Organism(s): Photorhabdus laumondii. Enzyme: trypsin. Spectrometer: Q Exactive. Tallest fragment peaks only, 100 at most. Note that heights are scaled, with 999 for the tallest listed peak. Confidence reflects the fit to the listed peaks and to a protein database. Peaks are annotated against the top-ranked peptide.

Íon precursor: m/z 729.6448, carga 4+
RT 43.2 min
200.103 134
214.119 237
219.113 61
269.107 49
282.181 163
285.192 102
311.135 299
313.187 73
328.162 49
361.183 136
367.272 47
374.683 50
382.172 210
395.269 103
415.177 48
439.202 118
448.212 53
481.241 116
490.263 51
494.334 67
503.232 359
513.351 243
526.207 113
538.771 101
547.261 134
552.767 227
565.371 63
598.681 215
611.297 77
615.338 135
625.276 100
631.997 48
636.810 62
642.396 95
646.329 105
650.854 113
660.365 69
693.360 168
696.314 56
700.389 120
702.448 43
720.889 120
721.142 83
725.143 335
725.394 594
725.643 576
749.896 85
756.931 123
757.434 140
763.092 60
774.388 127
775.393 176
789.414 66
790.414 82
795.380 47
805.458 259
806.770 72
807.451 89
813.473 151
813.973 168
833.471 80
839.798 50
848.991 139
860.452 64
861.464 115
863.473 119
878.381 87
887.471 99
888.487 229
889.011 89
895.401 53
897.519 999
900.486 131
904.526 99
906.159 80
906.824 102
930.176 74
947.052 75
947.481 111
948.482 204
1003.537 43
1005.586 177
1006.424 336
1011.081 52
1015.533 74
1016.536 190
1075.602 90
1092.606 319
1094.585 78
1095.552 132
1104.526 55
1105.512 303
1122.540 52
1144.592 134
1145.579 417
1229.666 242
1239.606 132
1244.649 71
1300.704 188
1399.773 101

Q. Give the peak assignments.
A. 513.351 [y_4], 642.396 [y_5 +E], 805.458 [y_6 +Y], 904.526 [y_7 +V], 1092.606 [y_9 +ST], 1229.666 [y_10 +H], 615.338 [y_10++], 1300.704 [y_11 +A], 650.854 [y_11++], 1399.773 [y_12 +V], 700.389 [y_12++], 756.931 [y_13++ +I], 813.473 [y_14++ +L], 848.991 [y_15++ +A], 897.519 [y_16++ +P], 598.681 [y_16+++], 947.052 [y_17++ +V], 1011.081 [y_18++ +Q], 1075.602 [y_19++ +E], 763.092 [y_20+++ +H], 806.770 [y_21+++ +M], 839.798 [y_22+++ +V], 863.473 [y_23+++ +A], 906.159 [y_24+++ +Q], 200.103 [b_2 +QA], 328.162 [b_3 +Q], 895.401 [b_8], 448.212 [b_8++], 1122.540 [b_10 +QV], 313.187 [y_5-NH3++], 889.011 [y_16-NH3++], 311.135 [b_3-NH3], 382.172 [b_4-NH3], 481.241 [b_5-NH3], 611.297 [b_6-H2O], 374.683 [b_7-H2O++], 878.381 [b_8-NH3], 439.202 [b_8-H2O++], 503.232 [b_9-H2O++], 1104.526 [b_10-H2O], 1105.512 [b_10-NH3], 552.767 [b_10-H2O++], 636.810 [b_12-H2O++], 693.360 [b_13-H2O++], 749.896 [b_14-H2O++], 947.481 [b_18-NH3++], 725.143 [prec-H2O++++], 725.394 [prec-NH3++++], 269.107 [int MH], 282.181 [int PAL], 395.269 [int PALI], 494.334 [int PALIV], 526.207 [int MHEQ], 565.371 [int PALIVA], 725.643 [prec-NH3++++ 13C], 757.434 [y_13++ 13C], 813.973 [y_14++ 13C]

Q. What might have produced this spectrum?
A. QAQAVMHEQVPALIVAHSTVYEPIRK
ID confidence: 99%

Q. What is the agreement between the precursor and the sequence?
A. Theoretical m/z = 729.6445, thus error = +0.5 ppm.

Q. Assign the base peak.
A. m/z 897.519, ion y_16++, the last 16 residues (PALIVAHSTVYEPIRK), charge 2+.

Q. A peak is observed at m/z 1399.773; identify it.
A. The signal at m/z 1399.773 corresponds to y_12, namely the last 12 residues (VAHSTVYEPIRK), charge 1+.

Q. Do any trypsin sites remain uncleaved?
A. Missed cleavages: 1; C-terminal to R25.